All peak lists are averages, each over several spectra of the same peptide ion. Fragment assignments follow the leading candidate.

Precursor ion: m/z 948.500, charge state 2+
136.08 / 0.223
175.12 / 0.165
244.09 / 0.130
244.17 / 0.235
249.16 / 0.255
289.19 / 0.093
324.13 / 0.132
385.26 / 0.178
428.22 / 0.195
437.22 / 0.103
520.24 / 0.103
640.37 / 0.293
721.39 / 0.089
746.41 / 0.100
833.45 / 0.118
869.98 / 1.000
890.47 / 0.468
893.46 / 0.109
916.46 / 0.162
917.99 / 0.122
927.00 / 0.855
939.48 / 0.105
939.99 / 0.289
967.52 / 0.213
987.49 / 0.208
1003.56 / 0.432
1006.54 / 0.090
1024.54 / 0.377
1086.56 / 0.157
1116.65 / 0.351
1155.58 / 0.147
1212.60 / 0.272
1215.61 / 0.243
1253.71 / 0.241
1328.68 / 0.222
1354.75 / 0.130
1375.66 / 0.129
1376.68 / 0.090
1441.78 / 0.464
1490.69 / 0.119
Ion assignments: 175.12: y1 +R, 833.45: y8, 890.47: y9 +G, 1003.56: y10 +L, 1116.65: y11 +L, 1253.71: y12 +H, 1354.75: y13 +T, 1441.78: y14 +S, 721.39: y14 2+, 893.46: b8, 1006.54: b9 +L, 324.13: b3-H2O, 437.22: b4-H2O, 939.99: prec-NH3 2+, 428.22: internal-PS(carb)IS
Possible sequences:
1) NPS(carb)ISTHLLGSNASSVIR | almost certain, 99%
PTMs: carbamylation on S3
Chemical formula: C79H134N26O28
Intensity explained: 36%
Protein match: Universal stress protein UP12 (uspG, P39177)
Residues: 115-132
Species: Escherichia coli
Residues the ladder does not order: N1-I4, S11-I17

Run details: Taxon: Escherichia coli. Fragmentation method: HCD.